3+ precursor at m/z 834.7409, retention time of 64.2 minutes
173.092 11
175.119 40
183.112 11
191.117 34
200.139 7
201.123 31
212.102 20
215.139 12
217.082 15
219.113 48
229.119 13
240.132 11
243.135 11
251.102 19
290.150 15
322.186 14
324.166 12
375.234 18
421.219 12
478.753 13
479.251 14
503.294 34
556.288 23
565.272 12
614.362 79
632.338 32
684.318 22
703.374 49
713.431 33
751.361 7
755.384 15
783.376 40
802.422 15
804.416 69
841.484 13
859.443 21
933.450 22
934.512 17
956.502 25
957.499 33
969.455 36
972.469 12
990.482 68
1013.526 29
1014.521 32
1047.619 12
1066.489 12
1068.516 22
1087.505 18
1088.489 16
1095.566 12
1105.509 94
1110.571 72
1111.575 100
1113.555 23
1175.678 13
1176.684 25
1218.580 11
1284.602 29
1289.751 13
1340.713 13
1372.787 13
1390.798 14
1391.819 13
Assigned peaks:
175.119	y1
375.234	y3
1105.509	y10
1218.580	y11
219.113	b2
290.150	b3
783.376	b8
969.455	b9
1068.516	b10
1284.602	b12
1087.505	y10-H2O
1088.489	y10-NH3
191.117	a2
755.384	a8
Proposed peptide: FAAEGAHVWVTDINGETAEETVR
Match probability: 90%
Modifications: none; Share of listed intensity explained: 26%; Bonds covered: 9 of 22; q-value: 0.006; Stretches of unproven order: F1-A2, E4-V8, T11-D12, N14-E20, T21-V22

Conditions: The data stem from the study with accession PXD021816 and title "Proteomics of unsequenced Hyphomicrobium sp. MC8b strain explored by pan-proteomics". The origin of the sample is Hyphomicrobium sp. MC8b. Experimental condition: strain: MC8b; material: cells; medium: mineral minimal medium; time: exponential phase; genome: PRJEB40967. The protease here was trypsin. Acquisition instrument: Q Exactive HF.